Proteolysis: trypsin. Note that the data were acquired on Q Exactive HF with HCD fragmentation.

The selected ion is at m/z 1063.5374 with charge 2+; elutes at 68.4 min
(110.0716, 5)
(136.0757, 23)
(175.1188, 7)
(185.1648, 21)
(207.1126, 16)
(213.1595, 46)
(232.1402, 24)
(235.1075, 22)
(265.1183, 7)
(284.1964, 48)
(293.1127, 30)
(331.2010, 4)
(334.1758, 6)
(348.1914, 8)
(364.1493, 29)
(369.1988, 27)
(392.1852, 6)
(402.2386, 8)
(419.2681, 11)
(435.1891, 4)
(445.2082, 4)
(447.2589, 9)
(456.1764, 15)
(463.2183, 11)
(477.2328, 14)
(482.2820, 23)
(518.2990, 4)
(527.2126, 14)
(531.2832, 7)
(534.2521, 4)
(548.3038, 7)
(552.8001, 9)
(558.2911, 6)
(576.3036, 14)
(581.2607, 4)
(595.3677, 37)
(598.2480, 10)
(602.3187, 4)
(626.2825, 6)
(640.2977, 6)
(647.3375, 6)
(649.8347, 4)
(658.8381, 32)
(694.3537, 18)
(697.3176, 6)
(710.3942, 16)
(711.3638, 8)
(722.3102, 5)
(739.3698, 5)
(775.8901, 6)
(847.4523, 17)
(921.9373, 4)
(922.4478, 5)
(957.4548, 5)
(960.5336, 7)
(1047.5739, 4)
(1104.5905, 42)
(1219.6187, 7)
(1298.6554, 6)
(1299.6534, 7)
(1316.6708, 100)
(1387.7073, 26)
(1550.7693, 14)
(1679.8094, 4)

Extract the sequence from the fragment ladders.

The precursor m/z of 1063.5374 at charge 2+ translates to a neutral mass of 2125.060 Da.

y series, C-terminal end first, starting from the mass of water plus a proton (19.018):
y1 175.1188: +156.1010 = R
y2 232.1402: +57.0214 = G
y3 369.1988: +137.0586 = H
y4 482.2820: +113.0832 = L/I
y5 595.3677: +113.0857 = L/I
y6 710.3942: +115.0265 = D
y7 847.4523: +137.0581 = H
y8 960.5336: +113.0813 = L/I
y9 1047.5739: +87.0403 = S
y10 1104.5905: +57.0166 = G
y11 1219.6187: +115.0282 = maybe D
y12 1316.6708: +97.0521 = P
y13 1387.7073: +71.0365 = A
y14 1550.7693: +163.0620 = Y
y15 1679.8094: +129.0401 = E
Remaining mass between the last y ion and MH+: 446.26 = a stretch that the mass alone does not identify

The b-ion series, read from the N-terminus, with a start of 1.007 (one proton):
b2 213.1595: +212.1522 = perhaps L/I + V (order unknown)
b3 284.1964: +71.0369 = A
b4 447.2589: +163.0625 = Y
b5 576.3036: +129.0447 = E
b6 739.3698: +163.0662 = Y

Reading, N- to C-terminus: {212.1522}AYEYAP{115.0282}GSLHDLLHGR (unresolved stretches are given as masses). L is written for L/I.

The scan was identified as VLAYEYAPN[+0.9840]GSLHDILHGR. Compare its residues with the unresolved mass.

Gap 212.1522 -> VL (212.152)
Gap 115.0282 -> N[+0.9840] (115.027)
The whole peptide comes to 2125.059 Da, against 2125.060 measured.

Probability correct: 99%
Fragment matches: 1316.6708 y12; 284.1964 b3; 213.1595 b2; 1104.5905 y10; 595.3677 y5; 658.8381 y12 2+; 293.1127 int YE; 364.1493 int AYE; 369.1988 y3; 1387.7073 y13; 232.1402 y2; 482.2820 y4; 136.0757 imm Y; 235.1075 int AY; 185.1648 a2; 694.3537 y13 2+; 847.4523 y7; 207.1126 int AY-CO; 710.3942 y6; 456.1764 int YEY; 477.2328 int LAYE; 576.3036 b5; 1550.7693 y14; 527.2126 int AYEY; 419.2681 a4; 447.2589 b4; 552.8001 y10 2+; 348.1914 int LAY; 175.1188 y1; 960.5336 y8; 548.3038 a5; 1299.6534 y12-NH3; 265.1183 int YE-CO; 1219.6187 y11; 1298.6554 y12-H2O; 558.2911 b5-H2O; 775.8901 y14 2+; 739.3698 b6; 110.0716 imm H; 957.4548 y17 2+; 1679.8094 y15; 921.9373 y16 2+; 1047.5739 y9; 649.8347 y12-H2O 2+